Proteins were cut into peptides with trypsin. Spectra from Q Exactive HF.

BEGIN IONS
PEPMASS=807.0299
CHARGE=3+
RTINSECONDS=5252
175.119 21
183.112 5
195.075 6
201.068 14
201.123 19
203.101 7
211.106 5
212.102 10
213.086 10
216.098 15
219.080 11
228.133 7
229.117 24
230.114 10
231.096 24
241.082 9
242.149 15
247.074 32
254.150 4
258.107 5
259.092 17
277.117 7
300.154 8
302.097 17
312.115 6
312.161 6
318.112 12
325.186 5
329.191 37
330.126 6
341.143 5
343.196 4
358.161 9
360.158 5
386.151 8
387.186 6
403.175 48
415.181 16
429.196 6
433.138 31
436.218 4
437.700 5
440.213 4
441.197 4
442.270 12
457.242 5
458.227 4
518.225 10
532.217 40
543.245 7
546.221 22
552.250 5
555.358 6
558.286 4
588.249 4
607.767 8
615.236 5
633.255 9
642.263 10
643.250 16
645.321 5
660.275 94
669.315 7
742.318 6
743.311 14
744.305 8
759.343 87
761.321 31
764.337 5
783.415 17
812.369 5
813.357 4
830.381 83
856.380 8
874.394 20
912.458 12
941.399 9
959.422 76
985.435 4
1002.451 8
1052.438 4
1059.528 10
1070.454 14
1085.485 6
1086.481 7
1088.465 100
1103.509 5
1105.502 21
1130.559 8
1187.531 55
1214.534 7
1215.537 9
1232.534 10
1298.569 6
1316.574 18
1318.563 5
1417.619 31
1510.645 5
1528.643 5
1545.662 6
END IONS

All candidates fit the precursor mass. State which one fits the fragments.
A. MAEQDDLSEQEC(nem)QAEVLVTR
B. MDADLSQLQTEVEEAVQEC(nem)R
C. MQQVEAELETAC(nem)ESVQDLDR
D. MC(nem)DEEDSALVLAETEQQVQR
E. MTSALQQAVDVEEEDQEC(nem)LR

B - MDADLSQLQTEVEEAVQEC(nem)R. How many b and y ions does each candidate match? 1 for A, 20 for B, 1 for C, 1 for D and 2 for E.

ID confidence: 0.99
Identified fragments:
- 175.119: y1
- 183.112: int LS-H2O
- 201.123: int LS
- 203.101: int TE-CO
- 212.102: int QT-H2O
- 213.086: int TE-H2O
- 216.098: int SQ
- 219.080: a2
- 228.133: int VQ
- 229.117: int DL
- 230.114: int QT
- 231.096: int TE
- 241.082: int EE-H2O
- 242.149: int QL
- 247.074: b2
- 258.107: int QE
- 259.092: int EE
- 300.154: int ADL
- 302.097: int DAD
- 318.112: b3
- 325.186: int LQT-H2O
- 330.126: int EEA
- 343.196: int LQT
- 358.161: int EVE
- 386.151: y2-NH3
- 387.186: int ADLS
- 403.175: y2
- 415.181: int DADL
- 429.196: int VEEA
- 433.138: b4
- 457.242: int SQLQ
- 458.227: int QTEV
- 518.225: a5
- 532.217: y3
- 546.221: b5
- 633.255: b6
- 642.263: y4-H2O
- 643.250: y4-NH3
- 660.275: y4
- 742.318: y5-NH3
- 759.343: y5
- 764.337: y12-H2O 2+
- 812.369: y6-H2O
- 813.357: y6-NH3
- 830.381: y6
- 856.380: b8-H2O
- 874.394: b8
- 959.422: y7
- 985.435: b9-NH3
- 1002.451: b9
- 1070.454: y8-H2O
- 1085.485: b10-H2O
- 1086.481: b10-NH3
- 1088.465: y8
- 1103.509: b10
- 1187.531: y9
- 1214.534: b11-H2O
- 1215.537: b11-H2O 13C
- 1232.534: b11
- 1298.569: y10-H2O
- 1316.574: y10
- 1417.619: y11
- 1528.643: y12-NH3